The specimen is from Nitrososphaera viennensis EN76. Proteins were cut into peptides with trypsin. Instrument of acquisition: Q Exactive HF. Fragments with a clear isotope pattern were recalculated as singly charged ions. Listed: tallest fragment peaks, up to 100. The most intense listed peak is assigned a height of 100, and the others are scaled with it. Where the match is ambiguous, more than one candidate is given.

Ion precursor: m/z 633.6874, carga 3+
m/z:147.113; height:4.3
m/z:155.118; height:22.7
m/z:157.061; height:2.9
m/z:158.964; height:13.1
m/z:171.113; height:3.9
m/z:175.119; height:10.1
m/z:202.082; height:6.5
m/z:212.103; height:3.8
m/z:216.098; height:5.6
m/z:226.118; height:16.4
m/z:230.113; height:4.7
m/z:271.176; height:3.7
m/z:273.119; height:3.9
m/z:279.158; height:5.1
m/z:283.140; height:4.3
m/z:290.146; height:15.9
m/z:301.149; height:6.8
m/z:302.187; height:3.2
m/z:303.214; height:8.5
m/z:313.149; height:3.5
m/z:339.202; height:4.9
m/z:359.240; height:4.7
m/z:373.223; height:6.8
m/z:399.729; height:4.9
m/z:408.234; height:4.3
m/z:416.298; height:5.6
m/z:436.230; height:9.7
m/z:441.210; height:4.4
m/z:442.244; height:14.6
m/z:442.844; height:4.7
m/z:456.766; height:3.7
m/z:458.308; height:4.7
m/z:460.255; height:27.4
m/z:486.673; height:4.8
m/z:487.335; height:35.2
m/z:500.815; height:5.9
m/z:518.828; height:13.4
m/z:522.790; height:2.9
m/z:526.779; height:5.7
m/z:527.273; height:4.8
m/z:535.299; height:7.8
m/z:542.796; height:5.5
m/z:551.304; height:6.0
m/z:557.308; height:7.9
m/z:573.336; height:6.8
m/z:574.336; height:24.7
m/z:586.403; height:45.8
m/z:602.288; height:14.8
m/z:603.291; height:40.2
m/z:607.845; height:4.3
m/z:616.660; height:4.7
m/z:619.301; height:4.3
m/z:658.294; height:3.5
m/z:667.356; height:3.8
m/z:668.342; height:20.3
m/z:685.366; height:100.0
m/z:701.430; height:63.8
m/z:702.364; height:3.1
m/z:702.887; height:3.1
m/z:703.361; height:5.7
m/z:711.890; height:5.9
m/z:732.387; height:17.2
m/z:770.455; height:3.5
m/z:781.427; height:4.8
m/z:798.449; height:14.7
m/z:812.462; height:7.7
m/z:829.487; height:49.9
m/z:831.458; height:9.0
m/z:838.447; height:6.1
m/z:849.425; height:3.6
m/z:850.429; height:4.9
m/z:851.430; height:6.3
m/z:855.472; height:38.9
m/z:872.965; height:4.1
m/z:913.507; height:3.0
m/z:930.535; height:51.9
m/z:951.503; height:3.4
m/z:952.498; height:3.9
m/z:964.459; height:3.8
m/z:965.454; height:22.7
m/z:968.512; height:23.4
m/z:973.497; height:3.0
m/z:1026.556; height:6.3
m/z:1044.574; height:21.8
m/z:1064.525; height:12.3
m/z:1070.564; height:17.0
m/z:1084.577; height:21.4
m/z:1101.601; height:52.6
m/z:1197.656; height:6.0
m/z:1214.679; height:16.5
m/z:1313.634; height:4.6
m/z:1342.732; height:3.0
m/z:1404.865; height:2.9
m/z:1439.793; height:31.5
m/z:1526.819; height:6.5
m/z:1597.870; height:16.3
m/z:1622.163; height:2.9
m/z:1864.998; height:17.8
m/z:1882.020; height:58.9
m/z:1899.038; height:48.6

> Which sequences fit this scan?
[+26.0157]-KFASPQLGNTQDVALRK, strong, 90%

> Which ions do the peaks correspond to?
{"y1": 147.113, "b1": 155.118, "internal LG": 171.113, "internal TQ-H2O": 212.103, "internal NT": 216.098, "internal PQ": 226.118, "internal TQ": 230.113, "internal GNT": 273.119, "b5²⁺": 279.158, "b2": 302.187, "y2": 303.214, "internal SPQ": 313.149, "internal PQL": 339.202, "b3": 373.223, "b7²⁺": 399.729, "y3": 416.298, "b4-H2O": 442.244, "y8-H2O²⁺": 456.766, "b4": 460.255, "y4": 487.335, "y9²⁺": 522.790, "b10-H2O²⁺": 526.779, "b10-NH3²⁺": 527.273, "y10²⁺": 551.304, "b5": 557.308, "y5": 586.403, "y11²⁺": 607.845, "b6-H2O": 667.356, "b6-NH3": 668.342, "b6": 685.366, "y6": 701.430, "y13-NH3²⁺": 711.890, "a7": 770.455, "b7-NH3": 781.427, "b7": 798.449, "y7-NH3": 812.462, "y7": 829.487, "b8-NH3": 838.447, "b8": 855.472, "y16²⁺": 872.965, "y8-NH3": 913.507, "y8": 930.535, "b9-H2O": 951.503, "y9": 1044.574, "b10": 1070.564, "y10-NH3": 1084.577, "y10": 1101.601, "y11-NH3": 1197.656, "y11": 1214.679, "y12": 1342.732, "y13": 1439.793, "y14": 1526.819, "y15": 1597.870, "parent": 1899.038}

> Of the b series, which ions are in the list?
b1, b2, b3, b4, b5, b6, b7, b8 and b10.

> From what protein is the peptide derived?
ABC uptake transporter, substrate-binding protein (NVIE_024150, A0A060HND3), residues 159 to 175.

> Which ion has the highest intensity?
The peak at m/z 685.366 is b6: the first 6 residues (KFASPQ), charge 1+.